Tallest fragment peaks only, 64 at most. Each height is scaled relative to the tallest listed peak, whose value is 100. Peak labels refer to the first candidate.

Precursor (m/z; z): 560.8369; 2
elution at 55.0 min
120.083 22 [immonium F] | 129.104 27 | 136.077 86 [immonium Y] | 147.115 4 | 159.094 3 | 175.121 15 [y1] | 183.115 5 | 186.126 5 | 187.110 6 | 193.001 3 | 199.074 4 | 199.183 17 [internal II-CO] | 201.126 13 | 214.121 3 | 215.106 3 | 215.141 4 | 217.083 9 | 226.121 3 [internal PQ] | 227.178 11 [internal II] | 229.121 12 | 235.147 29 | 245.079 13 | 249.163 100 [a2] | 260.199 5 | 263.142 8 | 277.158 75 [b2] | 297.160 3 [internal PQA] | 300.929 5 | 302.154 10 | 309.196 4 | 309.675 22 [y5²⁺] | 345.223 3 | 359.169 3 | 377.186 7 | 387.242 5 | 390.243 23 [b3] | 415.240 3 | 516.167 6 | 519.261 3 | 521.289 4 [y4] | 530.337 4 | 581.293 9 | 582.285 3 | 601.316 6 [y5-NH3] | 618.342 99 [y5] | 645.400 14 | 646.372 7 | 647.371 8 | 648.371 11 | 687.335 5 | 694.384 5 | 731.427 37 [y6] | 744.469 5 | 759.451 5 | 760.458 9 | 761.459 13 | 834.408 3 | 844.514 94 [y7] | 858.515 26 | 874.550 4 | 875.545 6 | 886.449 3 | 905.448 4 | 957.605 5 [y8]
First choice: YIILPQAFR
Posterior probability: 0.99
Backbone bonds with an ion: 6 of 8 | Measured neutral mass: 1119.659 Da | Termini: one end was not made by the enzyme

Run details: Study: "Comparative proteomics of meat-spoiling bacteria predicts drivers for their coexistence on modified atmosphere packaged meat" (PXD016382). Sample conditions: material: bacterial cells; medium: meat simulation medium; time: exponential growth phase. The enzyme used for digestion was trypsin. Instrument: Q Exactive HF-X (fragmentation by HCD).